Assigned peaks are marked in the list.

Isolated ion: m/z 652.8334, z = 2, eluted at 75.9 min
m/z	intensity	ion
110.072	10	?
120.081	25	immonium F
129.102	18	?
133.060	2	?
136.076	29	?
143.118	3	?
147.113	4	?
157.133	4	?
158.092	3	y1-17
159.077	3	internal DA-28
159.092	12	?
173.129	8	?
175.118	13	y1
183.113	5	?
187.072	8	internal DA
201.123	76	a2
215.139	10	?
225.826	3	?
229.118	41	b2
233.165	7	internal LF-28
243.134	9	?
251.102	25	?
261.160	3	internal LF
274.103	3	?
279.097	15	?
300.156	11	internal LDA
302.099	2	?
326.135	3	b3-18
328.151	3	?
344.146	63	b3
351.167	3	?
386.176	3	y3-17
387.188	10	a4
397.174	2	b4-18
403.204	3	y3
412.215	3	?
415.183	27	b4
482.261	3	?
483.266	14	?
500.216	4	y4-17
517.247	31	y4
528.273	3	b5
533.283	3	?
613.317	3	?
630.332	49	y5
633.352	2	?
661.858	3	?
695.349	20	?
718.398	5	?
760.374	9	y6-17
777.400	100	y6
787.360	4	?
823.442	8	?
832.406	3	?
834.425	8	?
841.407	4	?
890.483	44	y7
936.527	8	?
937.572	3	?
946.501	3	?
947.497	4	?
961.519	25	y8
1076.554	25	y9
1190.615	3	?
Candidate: DLDALFINNNR
Match confidence: 99%
Modifications: none
Elemental formula: C56H89N17O19
Theoretical neutral mass: 1303.6521 Da
Cleavages seen: 8 of 10
Protein match: Cell wall hydroxyproline-rich glycoprotein (A0A3Q7H2P5)
Species: Solanum lycopersicum
Residues the ladder does not order: D1-L2

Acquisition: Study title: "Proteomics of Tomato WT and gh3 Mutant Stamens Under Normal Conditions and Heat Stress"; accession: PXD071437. The sample was prepared from Solanum lycopersicum. Sample conditions: strain: Micro-Tom; material: stamens from 10 mm floral buds. Proteolysis was carried out with trypsin. The data come from Q Exactive.